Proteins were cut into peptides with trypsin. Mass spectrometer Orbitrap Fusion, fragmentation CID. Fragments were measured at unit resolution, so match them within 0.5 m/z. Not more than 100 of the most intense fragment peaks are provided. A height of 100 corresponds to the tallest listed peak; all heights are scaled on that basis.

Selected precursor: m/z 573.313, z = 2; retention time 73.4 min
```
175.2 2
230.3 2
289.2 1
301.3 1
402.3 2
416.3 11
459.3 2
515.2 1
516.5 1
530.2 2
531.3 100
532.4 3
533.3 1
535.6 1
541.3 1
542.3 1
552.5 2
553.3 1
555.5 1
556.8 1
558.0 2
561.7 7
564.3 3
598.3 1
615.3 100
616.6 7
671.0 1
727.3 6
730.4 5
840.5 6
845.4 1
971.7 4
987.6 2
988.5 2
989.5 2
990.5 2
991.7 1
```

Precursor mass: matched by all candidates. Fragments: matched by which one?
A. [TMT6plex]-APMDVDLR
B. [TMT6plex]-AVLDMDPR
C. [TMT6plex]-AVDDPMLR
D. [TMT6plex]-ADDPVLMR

Candidate D, [TMT6plex]-ADDPVLMR.

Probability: 0.99
Assignments:
416.3: b2
531.3: b3
532.4: b3 13C
564.3: parent-H2O++
615.3: y5
727.3: b5
730.4: y6
840.5: b6
971.7: b7